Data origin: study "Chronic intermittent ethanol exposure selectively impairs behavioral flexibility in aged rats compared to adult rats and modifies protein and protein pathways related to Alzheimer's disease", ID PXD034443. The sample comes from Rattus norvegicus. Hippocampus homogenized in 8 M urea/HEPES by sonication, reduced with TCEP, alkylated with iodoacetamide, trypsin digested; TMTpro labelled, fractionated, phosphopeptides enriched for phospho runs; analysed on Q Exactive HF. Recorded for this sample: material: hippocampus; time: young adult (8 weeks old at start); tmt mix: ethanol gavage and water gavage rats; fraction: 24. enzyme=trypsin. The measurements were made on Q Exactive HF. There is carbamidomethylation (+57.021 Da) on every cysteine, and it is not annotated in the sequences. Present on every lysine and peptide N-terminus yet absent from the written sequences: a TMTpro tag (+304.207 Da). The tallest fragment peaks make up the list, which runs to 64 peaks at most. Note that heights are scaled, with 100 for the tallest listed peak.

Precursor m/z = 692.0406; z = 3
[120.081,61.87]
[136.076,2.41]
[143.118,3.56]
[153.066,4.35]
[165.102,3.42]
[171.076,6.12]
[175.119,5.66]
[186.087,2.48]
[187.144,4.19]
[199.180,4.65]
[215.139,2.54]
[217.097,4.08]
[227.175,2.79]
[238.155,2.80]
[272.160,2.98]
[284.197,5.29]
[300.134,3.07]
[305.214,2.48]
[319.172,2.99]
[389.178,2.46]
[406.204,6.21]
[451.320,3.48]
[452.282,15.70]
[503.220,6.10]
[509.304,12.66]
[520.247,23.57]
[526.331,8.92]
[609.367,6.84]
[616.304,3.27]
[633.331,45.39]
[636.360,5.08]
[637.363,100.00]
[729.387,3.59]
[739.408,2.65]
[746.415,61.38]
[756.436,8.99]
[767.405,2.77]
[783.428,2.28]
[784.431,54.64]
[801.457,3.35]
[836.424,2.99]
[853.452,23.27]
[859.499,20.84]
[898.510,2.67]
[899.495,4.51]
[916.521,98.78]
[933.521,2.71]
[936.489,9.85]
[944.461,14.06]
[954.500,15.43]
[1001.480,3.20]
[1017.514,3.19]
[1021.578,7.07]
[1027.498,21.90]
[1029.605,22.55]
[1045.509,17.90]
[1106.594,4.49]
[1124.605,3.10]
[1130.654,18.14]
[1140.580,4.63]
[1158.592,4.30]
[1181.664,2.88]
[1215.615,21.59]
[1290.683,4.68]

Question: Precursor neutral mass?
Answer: 2073.100 Da [(m/z − 1.00728) × 3].

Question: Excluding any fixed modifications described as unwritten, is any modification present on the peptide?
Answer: No modifications to list.

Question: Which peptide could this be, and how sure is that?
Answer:
1) FGQFCTLGILINSGSR (high)

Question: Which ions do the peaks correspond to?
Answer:
y1: 175.12
y3: 319.17
y4: 406.20
y5: 520.25
y6: 633.33
y7: 746.42
y8: 859.50
y9: 916.52
y10: 1029.61
y11: 1130.65
y12: 1290.68
b1: 452.28
b2: 509.30
b3: 637.36
b4: 784.43
b5: 944.46
b6: 1045.51
b7: 1158.59
b8: 1215.62
y4-NH3: 389.18
y5-NH3: 503.22
y6-NH3: 616.30
y7-NH3: 729.39
y9-H2O: 898.51
y9-NH3: 899.50
b4-NH3: 767.41
b6-H2O: 1027.50
b7-H2O: 1140.58
a3: 609.37
a4: 756.44
a6: 1017.51
int. GQ: 186.09
int. TL-CO: 187.14
int. IL-CO: 199.18
int. TL: 215.14
int. IL: 227.18
int. TLG: 272.16
int. LGI: 284.20
imm. F: 120.08
cleaved tag: 305.21

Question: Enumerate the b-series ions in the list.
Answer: b1, b2, b3, b4, b5, b6, b7 and b8.